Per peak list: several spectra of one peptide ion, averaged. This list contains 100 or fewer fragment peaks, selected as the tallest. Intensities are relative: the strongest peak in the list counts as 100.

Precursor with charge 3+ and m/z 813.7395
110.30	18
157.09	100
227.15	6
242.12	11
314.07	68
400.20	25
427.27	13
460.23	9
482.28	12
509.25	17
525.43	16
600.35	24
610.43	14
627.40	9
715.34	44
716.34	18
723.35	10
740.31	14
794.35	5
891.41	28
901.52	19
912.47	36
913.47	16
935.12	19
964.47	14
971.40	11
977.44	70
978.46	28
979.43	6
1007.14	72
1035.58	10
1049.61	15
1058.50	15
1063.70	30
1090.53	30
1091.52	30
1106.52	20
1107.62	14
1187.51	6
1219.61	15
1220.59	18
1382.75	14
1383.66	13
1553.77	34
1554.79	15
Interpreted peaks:
* 400.20 = y3
* 600.35 = y5
* 715.34 = y6
* 977.44 = y8
* 1090.53 = y9
* 1219.61 = y10
* 610.43 = y10 2+
* 1382.75 = y11
* 1553.77 = y14
* 891.41 = y16 2+
* 935.12 = y17 2+
* 1007.14 = y19 2+
* 1063.70 = y20 2+
* 314.07 = b3
* 427.27 = b4
* 1220.59 = b13
* 227.15 = y4-H2O 2+
* 157.09 = a2 or y1-H2O
* 740.31 = y13-NH3 2+ or y13-H2O 2+
* 716.34 = y6 isotope
* 978.46 = y8 isotope
* 1383.66 = y11 isotope
* 1554.79 = y14 isotope
Best hit: ALELSGSDIGGGYELYVDEAKPR
Assignment confidence: confident
PTMs: none
Formula: C107H167N27O38
Share of listed intensity explained: 69%
Residues whose order the peaks leave open: A1-E3, S5-G6, D8-I9, Y16-V17, E19-A20, K21-R23

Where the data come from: Species: Zea mays. These are HCD spectra. Fragment m/z values are accurate only to about 0.5.